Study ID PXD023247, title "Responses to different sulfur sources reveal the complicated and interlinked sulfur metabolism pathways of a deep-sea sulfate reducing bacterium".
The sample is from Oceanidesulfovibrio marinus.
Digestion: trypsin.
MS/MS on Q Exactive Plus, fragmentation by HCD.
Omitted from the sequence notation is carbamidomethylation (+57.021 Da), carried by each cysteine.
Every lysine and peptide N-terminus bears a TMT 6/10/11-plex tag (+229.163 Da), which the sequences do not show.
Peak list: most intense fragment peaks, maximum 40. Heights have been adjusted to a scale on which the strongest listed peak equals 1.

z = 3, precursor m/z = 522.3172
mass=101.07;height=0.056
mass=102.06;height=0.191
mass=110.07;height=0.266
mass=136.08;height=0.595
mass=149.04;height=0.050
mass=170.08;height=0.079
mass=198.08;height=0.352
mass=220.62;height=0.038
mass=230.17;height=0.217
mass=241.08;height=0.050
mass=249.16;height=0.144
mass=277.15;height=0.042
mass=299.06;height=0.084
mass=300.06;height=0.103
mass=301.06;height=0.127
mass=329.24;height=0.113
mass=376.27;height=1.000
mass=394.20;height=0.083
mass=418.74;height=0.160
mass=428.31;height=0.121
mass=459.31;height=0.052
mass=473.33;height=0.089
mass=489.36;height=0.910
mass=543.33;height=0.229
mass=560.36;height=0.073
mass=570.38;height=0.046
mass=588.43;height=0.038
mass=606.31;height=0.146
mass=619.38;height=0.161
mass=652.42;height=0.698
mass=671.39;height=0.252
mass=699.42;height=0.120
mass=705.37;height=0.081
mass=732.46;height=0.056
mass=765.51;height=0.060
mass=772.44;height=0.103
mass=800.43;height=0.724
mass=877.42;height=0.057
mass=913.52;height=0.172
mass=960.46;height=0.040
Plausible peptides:
#1 VVDQEIYLK: confident
Modified residues: only the fixed ones
Theoretical neutral mass: 1563.9278 Da
Share of listed intensity explained: 71%
Bond coverage: 8 of 8
Source protein: ABC transporter (DQK91_16805, A0A6P1ZCE5)
Location: 11-19
Observed mass: 1563.930 Da
Residues whose order the peaks leave open: none
Labelled peaks: 376.27 (y1); 489.36 (y2); 652.42 (y3); 765.51 (y4); 329.24 (b1); 428.31 (b2); 543.33 (b3); 671.39 (b4); 800.43 (b5); 913.52 (b6); 772.44 (a5); 249.16 (internal IY-CO); 277.15 (internal IY); 101.07 (immonium Q); 102.06 (immonium E); 136.08 (immonium Y); 230.17 (cleaved tag)